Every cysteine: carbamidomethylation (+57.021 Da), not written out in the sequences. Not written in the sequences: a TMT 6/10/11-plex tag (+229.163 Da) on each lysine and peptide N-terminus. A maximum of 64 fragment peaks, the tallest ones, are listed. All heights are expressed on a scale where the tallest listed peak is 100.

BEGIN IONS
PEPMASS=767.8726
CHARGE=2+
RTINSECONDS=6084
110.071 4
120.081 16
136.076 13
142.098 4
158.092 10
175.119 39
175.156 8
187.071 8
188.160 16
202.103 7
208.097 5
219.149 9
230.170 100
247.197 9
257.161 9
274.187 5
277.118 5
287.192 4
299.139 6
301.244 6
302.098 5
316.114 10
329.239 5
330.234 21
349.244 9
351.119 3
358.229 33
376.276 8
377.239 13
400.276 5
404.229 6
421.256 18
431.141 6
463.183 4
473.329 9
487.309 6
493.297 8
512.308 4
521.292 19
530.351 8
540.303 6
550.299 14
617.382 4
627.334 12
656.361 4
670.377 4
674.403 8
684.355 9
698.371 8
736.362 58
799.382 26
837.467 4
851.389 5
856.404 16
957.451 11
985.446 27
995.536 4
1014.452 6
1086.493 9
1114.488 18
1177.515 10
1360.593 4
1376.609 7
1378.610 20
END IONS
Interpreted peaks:
* 175.119 = y1 +R
* 274.187 = y2 +V
* 421.256 = y3 +F
* 550.299 = y4 +E
* 736.362 = y6 +GE
* 851.389 = y7 +N[Deamidated]
* 1014.452 = y8 +Y
* 1177.515 = y9 +Y
* 358.229 = b1 +Q
* 521.292 = b2 +Y
* 684.355 = b3 +Y
* 799.382 = b4 +N[Deamidated]
* 856.404 = b5 +G
* 985.446 = b6 +E
* 1114.488 = b7 +E
* 158.092 = y1-NH3
* 257.161 = y2-NH3
* 404.229 = y3-NH3
* 330.234 = a1
* 493.297 = a2
* 656.361 = a3
* 957.451 = a6
* 1086.493 = a7
* 187.071 = internal GE
* 277.118 = internal EF
* 302.098 = internal N[Deamidated]GE
* 316.114 = internal GEE
* 431.141 = internal N[Deamidated]GEE
* 463.183 = internal GEEF
* 120.081 = immonium F
* 136.076 = immonium Y
* 230.170 = tag ion
Proposed peptides:
  QYYN[Deamidated]GEEFVR (confidence 99%)
Chemical formula: C67[13C]4H100N15[15N]O22 | Calculated mass: 1533.7303 Da | Precursor mass error: +0.2 ppm | Explained intensity: 70% | Bond coverage: 9 of 9 | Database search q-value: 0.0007 | Taxon: Sus scrofa | Neutral mass: 1533.731 Da | Residues whose order the peaks leave open: none

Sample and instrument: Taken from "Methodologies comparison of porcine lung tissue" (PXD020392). The material is from Sus scrofa domesticus. Sample details: material: lung tissue; tmt mix: control and hydrogen sulfide inhalation lung samples; fraction: fraction 4. Proteins were proteolysed with trypsin. MS/MS on Orbitrap Fusion Lumos, fragmentation by HCD.